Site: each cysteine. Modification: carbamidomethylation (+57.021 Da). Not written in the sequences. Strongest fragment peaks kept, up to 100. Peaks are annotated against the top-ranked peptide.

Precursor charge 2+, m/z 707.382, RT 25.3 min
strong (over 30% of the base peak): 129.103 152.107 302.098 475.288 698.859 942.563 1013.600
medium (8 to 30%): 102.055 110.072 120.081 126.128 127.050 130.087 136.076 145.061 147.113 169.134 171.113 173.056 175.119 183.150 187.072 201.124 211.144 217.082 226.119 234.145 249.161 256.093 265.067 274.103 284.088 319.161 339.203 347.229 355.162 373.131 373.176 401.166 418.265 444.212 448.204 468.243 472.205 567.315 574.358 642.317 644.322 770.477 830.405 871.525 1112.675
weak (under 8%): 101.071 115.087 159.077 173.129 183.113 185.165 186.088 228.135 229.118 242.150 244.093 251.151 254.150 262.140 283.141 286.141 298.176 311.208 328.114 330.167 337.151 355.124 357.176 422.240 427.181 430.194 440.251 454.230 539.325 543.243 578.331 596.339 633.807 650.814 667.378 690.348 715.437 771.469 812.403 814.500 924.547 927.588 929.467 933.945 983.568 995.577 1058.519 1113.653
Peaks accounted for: 147.113 y1 | 347.229 y3 | 715.437 y6 | 814.500 y7 | 927.588 y8 | 1113.653 y10 | 187.072 b2 | 129.103 y1-18 | 130.087 y1-17 | 284.088 b3-17 | 159.077 a2 | 102.055 Imm-E
Assignment: DANGELVAK(+68.03)TSLK
Match confidence: fairly high
Runners-up: none
Intensity explained: 12% | Cleavages seen: 7 of 12 | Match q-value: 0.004 | Neutral mass: 1412.749 Da

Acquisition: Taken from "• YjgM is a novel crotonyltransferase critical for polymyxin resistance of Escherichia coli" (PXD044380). Sample source (organism): Escherichia coli. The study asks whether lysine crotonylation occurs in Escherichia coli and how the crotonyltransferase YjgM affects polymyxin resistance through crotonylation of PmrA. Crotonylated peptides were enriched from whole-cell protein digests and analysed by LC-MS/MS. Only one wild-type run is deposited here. The protease here was trypsin. Recorded with HCD fragmentation (instrument: Q Exactive).